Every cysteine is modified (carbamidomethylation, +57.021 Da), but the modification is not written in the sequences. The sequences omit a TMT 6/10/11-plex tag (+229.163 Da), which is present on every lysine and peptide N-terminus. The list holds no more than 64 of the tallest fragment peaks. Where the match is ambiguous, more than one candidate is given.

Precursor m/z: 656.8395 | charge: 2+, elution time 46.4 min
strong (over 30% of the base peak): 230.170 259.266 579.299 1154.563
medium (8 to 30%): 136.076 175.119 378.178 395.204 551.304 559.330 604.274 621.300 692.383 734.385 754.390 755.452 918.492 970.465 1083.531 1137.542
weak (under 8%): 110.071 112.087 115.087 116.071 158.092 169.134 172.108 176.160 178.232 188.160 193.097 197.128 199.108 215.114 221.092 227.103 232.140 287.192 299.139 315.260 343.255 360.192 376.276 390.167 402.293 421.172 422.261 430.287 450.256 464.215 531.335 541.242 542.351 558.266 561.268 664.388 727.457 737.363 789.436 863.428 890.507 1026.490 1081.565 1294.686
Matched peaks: y1 +R 175.119, y2 +G 232.140, y3 +Y 395.204, y5 +PE 621.300, y6 +I 734.385, y7 +E 863.428, y8 +Y 1026.490, b1 +G 287.192, b2 +Y 450.256, b3 +E 579.299, b4 +I 692.383, b5 +P 789.436, y1-NH3 158.092, y2-NH3 215.114, y3-NH3 378.178, y5-NH3 604.274, a2 422.261, a3 551.304, a4 664.388, internal-PEY 390.167, R-NH3 immonium 112.087, Y immonium 136.076, whole tag 230.170
Peptide call: GYEIPEYGR (secure)
Modified residues: only the fixed ones
Explained intensity: 39%
Cleavages seen: 8 of 8
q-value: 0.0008
Neutral mass: 1311.664 Da
Residues the ladder does not order: none
Another precursor seems to contribute: LSEPVYYGR/2 at m/z 656.86, with b2 430.287, y4 558.266, b3 559.330, y6 754.390, b5 755.452, y8 970.465

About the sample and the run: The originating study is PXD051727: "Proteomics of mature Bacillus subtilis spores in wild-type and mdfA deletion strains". The material is from Bacillus subtilis PY79. Sample conditions: strain: PY79; material: mature spores; extract: high pH reversed-phase peptide fraction; fraction: 2. Protease for the digest: trypsin. Spectra from Orbitrap Fusion.